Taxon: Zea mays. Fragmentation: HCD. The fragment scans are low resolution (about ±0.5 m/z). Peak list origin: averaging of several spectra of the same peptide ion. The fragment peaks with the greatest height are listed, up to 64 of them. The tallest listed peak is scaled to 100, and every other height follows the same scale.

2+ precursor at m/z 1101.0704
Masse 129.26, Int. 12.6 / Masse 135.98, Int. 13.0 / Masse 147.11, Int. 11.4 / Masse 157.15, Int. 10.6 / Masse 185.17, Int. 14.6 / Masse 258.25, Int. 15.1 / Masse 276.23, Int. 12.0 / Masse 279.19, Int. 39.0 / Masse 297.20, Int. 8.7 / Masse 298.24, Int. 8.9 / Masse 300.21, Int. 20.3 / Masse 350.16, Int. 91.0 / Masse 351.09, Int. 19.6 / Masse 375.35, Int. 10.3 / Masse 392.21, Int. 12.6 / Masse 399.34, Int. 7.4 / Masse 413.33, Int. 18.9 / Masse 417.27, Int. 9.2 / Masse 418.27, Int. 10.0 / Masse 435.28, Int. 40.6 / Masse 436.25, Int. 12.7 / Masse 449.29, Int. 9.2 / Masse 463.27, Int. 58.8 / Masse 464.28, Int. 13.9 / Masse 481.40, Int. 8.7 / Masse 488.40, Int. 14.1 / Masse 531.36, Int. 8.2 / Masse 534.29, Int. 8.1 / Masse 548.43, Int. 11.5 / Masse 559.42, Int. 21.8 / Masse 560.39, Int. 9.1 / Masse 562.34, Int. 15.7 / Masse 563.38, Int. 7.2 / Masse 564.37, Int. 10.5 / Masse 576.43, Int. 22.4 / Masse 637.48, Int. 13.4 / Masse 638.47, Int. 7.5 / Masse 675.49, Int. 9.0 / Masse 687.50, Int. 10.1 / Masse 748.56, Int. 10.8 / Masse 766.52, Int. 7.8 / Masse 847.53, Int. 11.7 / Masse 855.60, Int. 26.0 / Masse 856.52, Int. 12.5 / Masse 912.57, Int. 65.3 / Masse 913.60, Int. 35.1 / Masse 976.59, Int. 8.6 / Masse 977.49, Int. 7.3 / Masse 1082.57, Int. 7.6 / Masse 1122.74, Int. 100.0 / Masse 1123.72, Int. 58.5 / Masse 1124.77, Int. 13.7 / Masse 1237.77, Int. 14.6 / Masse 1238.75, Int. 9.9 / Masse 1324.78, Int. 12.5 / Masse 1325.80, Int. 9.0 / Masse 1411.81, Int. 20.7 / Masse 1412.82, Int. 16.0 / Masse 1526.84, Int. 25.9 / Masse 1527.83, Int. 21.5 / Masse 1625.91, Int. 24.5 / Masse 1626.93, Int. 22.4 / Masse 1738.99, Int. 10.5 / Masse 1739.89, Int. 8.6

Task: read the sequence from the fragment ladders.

The precursor ion at m/z 1101.0704 carries charge 2+, so its neutral mass is 2200.126 Da.

Start at 19.018 (water plus a proton) and follow the y series from the C-terminus:
y1 147.11: +128.09 = K/Q
y2 276.23: +129.12 = E
y3 375.35: +99.12 = V
y4 488.40: +113.05 = L/I
y5 559.42: +71.02 = A
y6 687.50: +128.08 = K/Q
y8 855.60: +168.10 = possibly A + P
y9 912.57: +56.97 = G
y11 1122.74: +210.17 = possibly L/I + P
y12 1237.77: +115.03 = D
y13 1324.78: +87.01 = S
y14 1411.81: +87.03 = S
y15 1526.84: +115.03 = D
y16 1625.91: +99.07 = V
y17 1738.99: +113.08 = L/I
From the last y ion to the intact peptide (MH+): 462.14 = a gap of unknown composition

Starting from a proton (1.007), the b series reads from the N-terminus:
b2 279.19: +278.18 = possibly D + Y, or F + M, or M + M(+15.99)
b3 350.16: +70.97 = A
b4 463.27: +113.11 = L/I
b5 576.43: +113.16 = L/I
b6 675.49: +99.06 = V

Sequence with mass gaps: [278.18]ALLVDSSD[210.17]G[168.10](K/Q)ALVE(K/Q). Each L may be isoleucine.

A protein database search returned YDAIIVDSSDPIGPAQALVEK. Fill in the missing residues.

278.18 Da is YD, whose residues add up to 278.090.
210.17 Da is PI, whose residues add up to 210.137.
168.10 Da is PA, whose residues add up to 168.090.
The whole peptide comes to 2200.126 Da, against 2200.126 measured.

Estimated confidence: very strong
Identified fragments: 129.26 = y1-H2O, 147.11 = y1, 258.25 = y2-H2O, 276.23 = y2, 279.19 = b2, 350.16 = b3, 351.09 = b3 isotope, 375.35 = y3, 435.28 = a4, 463.27 = b4, 464.28 = b4 isotope, 488.40 = y4, 548.43 = a5, 559.42 = y5, 560.39 = y5 isotope, 576.43 = b5, 675.49 = b6, 687.50 = y6, 855.60 = y8, 856.52 = y8 isotope, 912.57 = y9, 913.60 = y9 isotope, 1122.74 = y11, 1123.72 = y11 isotope, 1237.77 = y12, 1238.75 = y12 isotope, 1324.78 = y13, 1325.80 = y13 isotope, 1411.81 = y14, 1412.82 = y14 isotope, 1526.84 = y15, 1527.83 = y15 isotope, 1625.91 = y16, 1626.93 = y16 isotope, 1738.99 = y17, 1739.89 = y17 isotope